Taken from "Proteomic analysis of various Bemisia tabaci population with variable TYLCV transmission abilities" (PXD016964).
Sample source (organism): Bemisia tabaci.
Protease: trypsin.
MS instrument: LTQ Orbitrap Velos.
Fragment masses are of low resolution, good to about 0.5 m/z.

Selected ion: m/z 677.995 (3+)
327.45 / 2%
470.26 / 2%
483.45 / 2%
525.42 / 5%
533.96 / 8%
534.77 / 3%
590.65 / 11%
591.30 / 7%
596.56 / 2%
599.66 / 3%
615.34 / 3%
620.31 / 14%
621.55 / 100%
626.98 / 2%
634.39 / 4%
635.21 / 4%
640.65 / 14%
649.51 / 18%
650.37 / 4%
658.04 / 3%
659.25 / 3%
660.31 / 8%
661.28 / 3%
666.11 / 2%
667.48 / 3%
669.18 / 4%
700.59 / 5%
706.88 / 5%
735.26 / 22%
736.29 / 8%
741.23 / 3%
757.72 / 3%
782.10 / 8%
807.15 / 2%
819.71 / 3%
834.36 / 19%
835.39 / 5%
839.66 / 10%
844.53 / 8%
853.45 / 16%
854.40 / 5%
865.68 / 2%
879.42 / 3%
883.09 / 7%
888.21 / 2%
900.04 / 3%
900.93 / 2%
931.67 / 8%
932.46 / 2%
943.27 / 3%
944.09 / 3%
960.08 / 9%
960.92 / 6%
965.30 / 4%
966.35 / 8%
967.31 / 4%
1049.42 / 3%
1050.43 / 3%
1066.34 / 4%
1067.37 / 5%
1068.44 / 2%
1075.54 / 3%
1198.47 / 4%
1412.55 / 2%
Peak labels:
620.31: y5
735.26: y6 +D
834.36: y7 +V
965.30: y8 +M
1066.34: y9 +T
667.48: b6
966.35: b8 +WI
1067.37: b9 +T
1198.47: b10 +M
649.51: b11++ +V
1412.55: b12 +D
706.88: b12++
879.42: b15++ +PC[Methylthio]V
844.53: y14-H2O++
590.65: y10++ or b10-H2O++
853.45: b7 or y14++
736.29: y6 isotope
967.31: b8 isotope
1068.44: b9 isotope
Proposed peptide: VNIPQDWITMVDPC[Methylthio]VQK
Probability correct: 0.99
Calculated monoisotopic mass: 2030.9628 Da; Cleavages seen: 7 of 16; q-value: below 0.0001; Observed mass: 2030.963 Da